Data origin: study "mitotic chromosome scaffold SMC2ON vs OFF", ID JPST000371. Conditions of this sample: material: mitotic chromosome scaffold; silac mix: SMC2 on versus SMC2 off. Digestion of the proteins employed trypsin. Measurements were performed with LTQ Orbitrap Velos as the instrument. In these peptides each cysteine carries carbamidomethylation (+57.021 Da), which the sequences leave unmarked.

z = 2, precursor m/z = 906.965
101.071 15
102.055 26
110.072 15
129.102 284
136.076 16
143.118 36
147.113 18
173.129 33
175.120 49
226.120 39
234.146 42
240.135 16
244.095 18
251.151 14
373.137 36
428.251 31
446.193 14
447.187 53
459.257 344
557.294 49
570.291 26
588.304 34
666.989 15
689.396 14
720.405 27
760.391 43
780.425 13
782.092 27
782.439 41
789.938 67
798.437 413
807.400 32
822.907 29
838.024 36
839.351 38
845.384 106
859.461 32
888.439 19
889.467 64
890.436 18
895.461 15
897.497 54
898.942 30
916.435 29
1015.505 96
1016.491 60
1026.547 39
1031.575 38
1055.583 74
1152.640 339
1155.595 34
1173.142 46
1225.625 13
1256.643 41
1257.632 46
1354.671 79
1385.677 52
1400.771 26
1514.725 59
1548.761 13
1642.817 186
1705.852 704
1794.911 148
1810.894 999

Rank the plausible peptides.
AVKEETEEVPIEPQSK
Confidence: firm

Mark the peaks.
{"immonium Q": 101.071, "immonium E": 102.055, "y1-18": 129.102, "a2": 143.118, "y1": 147.113, "y2": 234.146, "b4": 428.251, "y4": 459.257, "b5": 557.294, "y5-18": 570.291, "y5": 588.304, "y7-18": 780.425, "y7": 798.437, "a8": 888.439, "y8": 897.497, "b8": 916.435, "b9": 1015.505, "y9": 1026.547, "y10": 1155.595, "b11": 1225.625, "y11": 1256.643, "b12": 1354.671, "y12": 1385.677, "y13": 1514.725, "y14": 1642.817}

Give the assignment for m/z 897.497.
That peak, m/z 897.497, is y8: the last 8 residues (VPIEPQSK), charge 1+.

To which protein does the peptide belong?
Surfeit 6 (SURF6, A0A8V1AHT4), residues 216 to 231 (shared; other genes: 1).